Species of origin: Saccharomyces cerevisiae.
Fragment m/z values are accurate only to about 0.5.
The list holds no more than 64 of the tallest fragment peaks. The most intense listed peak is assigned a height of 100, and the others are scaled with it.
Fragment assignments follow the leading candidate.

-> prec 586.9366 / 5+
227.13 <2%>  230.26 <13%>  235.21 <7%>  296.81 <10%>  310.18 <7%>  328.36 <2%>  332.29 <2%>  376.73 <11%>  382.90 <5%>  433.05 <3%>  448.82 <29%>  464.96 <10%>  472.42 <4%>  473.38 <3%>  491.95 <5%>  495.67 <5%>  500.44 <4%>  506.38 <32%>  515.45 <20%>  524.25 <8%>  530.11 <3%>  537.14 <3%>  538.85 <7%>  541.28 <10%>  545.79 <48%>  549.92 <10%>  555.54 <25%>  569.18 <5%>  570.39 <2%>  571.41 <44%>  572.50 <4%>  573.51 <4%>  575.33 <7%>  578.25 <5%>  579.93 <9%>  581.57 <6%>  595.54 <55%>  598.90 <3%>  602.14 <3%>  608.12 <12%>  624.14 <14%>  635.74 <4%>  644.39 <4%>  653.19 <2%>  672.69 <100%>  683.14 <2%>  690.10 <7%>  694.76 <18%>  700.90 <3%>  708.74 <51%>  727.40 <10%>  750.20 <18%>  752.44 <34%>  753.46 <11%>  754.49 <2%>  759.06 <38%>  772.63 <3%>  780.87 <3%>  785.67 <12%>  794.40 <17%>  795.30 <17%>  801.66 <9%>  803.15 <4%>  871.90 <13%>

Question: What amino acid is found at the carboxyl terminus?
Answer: That is arginine (R).

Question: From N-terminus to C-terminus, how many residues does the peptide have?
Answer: It has 19 residues.

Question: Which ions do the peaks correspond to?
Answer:
- 376.73: y6(2+)
- 448.82: y9(3+)
- 464.96: b4(2+)
- 515.45: b5(2+)
- 555.54: y7(2+)
- 571.41: b3
- 572.50: b3 13C
- 595.54: b6(2+)
- 608.12: b12(3+)
- 624.14: y8(2+)
- 672.69: y9(2+)
- 708.74: b8(2+)
- 727.40: b13(3+)
- 752.44: y6
- 753.46: y6 13C
- 785.67: b10-H2O(2+)
- 794.40: b10(2+)
- 871.90: y13(2+)

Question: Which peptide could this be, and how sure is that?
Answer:
* (tmt)-ILDK(tmt)TC(cam)PETAPHK(tmt)PYVAFR 0.99

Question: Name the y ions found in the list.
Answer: y6, y7, y8, y9 and y13.

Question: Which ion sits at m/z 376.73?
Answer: m/z 376.73 is assigned as y6(2+), that is, the last 6 residues (PYVAFR), charge 2+.

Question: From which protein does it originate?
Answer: Ferrochelatase, mitochondrial (HEM15, P16622), residues 118 to 136.

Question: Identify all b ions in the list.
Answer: b3, b4, b5, b6, b8, b10, b12 and b13.